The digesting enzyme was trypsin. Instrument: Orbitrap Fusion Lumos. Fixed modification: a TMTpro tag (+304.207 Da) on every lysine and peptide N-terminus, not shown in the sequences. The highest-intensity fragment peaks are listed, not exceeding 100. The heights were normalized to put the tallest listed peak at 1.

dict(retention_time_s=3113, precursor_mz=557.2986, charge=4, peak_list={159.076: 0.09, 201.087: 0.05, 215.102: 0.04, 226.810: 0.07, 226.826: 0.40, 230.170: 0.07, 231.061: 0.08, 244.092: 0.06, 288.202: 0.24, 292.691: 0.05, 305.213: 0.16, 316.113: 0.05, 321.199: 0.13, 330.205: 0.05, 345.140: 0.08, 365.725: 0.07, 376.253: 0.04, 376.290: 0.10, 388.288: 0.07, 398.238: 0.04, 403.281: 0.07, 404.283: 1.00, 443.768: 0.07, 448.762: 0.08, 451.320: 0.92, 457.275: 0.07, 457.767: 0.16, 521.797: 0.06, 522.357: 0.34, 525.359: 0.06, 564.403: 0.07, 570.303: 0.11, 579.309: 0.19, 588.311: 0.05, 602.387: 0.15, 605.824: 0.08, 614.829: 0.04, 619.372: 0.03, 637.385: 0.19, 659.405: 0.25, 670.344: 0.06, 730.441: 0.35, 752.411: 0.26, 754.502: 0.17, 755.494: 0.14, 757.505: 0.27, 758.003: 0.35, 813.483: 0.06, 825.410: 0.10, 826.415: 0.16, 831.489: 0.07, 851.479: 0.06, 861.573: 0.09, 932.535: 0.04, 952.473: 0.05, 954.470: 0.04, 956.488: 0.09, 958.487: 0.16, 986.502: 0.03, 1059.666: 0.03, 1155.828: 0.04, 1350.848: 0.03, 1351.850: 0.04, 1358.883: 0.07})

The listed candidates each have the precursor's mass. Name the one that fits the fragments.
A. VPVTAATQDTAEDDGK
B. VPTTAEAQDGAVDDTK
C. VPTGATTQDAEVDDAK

C, namely VPTGATTQDAEVDDAK.

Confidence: secure, 99%
Interpreted peaks:
| m/z | ion |
|---|---|
| 451.320 | y1 |
| 522.357 | y2 |
| 637.385 | y3 |
| 752.411 | y4 |
| 851.479 | y5 |
| 404.283 | b1 |
| 602.387 | b3 |
| 659.405 | b4 |
| 730.441 | b5 |
| 831.489 | b6 |
| 932.535 | b7 |
| 619.372 | y3-H2O |
| 813.483 | b6-H2O |
| 376.290 | a1 |
| 159.076 | TG internal |
| 201.087 | AE internal |
| 215.102 | VD internal |
| 231.061 | DD internal |
| 244.092 | QD internal |
| 316.113 | DAE internal |
| 345.140 | TQD internal |
| 305.213 | intact tag |